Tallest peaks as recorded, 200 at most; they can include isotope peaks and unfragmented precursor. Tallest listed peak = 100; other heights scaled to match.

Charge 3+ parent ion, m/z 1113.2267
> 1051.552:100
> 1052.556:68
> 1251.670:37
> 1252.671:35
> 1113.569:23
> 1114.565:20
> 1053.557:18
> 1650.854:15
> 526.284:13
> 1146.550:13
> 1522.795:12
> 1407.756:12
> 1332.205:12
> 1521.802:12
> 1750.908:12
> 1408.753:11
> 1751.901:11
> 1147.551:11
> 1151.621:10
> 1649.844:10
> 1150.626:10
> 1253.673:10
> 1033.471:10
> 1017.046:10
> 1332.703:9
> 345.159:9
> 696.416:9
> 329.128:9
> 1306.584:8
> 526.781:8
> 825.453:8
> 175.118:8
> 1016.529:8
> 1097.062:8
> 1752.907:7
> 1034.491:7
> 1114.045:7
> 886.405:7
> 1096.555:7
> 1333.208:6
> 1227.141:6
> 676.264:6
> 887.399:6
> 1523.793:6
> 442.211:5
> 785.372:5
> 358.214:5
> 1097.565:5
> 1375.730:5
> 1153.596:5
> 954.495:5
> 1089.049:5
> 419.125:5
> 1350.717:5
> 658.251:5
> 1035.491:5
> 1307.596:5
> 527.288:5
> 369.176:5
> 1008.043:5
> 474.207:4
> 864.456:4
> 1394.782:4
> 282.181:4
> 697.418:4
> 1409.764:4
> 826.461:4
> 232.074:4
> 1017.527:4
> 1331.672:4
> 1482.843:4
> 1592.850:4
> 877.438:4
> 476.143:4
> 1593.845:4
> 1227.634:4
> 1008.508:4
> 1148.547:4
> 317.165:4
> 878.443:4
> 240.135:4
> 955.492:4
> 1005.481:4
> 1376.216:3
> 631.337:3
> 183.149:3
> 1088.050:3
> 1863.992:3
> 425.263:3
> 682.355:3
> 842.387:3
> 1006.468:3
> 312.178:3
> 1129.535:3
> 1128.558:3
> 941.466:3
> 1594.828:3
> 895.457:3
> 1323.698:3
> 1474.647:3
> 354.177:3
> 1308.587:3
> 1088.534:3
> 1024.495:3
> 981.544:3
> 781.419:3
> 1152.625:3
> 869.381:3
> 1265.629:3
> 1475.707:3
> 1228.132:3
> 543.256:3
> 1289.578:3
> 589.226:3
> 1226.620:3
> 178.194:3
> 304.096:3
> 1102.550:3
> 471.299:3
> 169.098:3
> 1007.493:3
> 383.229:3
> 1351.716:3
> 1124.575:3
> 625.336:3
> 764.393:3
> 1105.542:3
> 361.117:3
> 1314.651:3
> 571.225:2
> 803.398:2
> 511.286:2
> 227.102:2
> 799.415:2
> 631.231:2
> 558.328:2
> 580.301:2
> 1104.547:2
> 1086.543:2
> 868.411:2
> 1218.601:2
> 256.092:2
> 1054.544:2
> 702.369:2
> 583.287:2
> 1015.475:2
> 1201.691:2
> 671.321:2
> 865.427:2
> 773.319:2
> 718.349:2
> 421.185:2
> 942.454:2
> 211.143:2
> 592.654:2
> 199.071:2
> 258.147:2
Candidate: LGC[Propionamide]EDSPIFIC[Carbamidomethyl]PALTGANGVTVPEEGLTLHR [0.70]
Peak identities: int. PA (169.098) | y1 (175.118) | int. PI-CO (183.149) | int. PI (211.143) | int. PE (227.102) | int. GC[Propionamide] (232.074) | int. GVT-H2O (240.135) | int. GVT (258.147) | int. PAL (282.181) | int. C[Propionamide]E (304.096) | y2 (312.178) | a3 (317.165) | int. C[Carbamidomethyl]PA (329.128) | b3 (345.159) | int. PIF (358.214) | int. GC[Propionamide]E (361.117) | int. PALT (383.229) | int. C[Propionamide]ED (419.125) | y3 (425.263) | int. IC[Carbamidomethyl]PA (442.211) | int. PIFI (471.299) | b4 (474.207) | int. GC[Propionamide]ED (476.143) | int. PALTGA (511.286) | y9^2 (526.284) | b5-H2O (571.225) | b5 (589.226) | b6-H2O (658.251) | b6 (676.264) | y6 (696.416) | y6 13C (697.418) | b7 (773.319) | y7 (825.453) | y7 13C (826.461) | b8 (886.405) | y8 (954.495) | y8 13C (955.492) | y20-NH3^2 (1008.043) | b9-H2O (1015.475) | y20^2 (1016.529) | b9 (1033.471) | y9 (1051.552) | y9 13C (1052.556) | y9 13C2 (1053.557) | y21-NH3^2 (1088.050) | y21^2 (1096.555) | y21^2 13C (1097.062) | y21^2 13C2 (1097.565) | b10-H2O (1128.558) | b10 (1146.550) | b10 13C (1147.551) | b10 13C2 (1148.547) | y10 (1150.626) | y10 13C (1151.621) | y10 13C2 (1152.625) | y23^2 (1226.620) | y11 (1251.670) | y11 13C (1252.671) | y11 13C2 (1253.673) | b11 (1306.584) | b11 13C (1307.596) | y12 (1350.717) | y12 13C (1351.716) | y13 (1407.756) | y13 13C (1408.753) | y13 13C2 (1409.764) | b13 (1474.647) | y14 (1521.802) | y14 13C (1522.795) | y14 13C2 (1523.793) | y15 (1592.850) | y15 13C (1593.845) | y16 (1649.844) | y16 13C (1650.854) | y17 (1750.908) | y17 13C (1751.901) | y17 13C2 (1752.907) | y18 (1863.992)

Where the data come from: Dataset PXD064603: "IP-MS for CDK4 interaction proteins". This one is from Homo sapiens. The digest was prepared with trypsin. The instrument was Orbitrap Fusion Lumos, and the fragmentation method was HCD.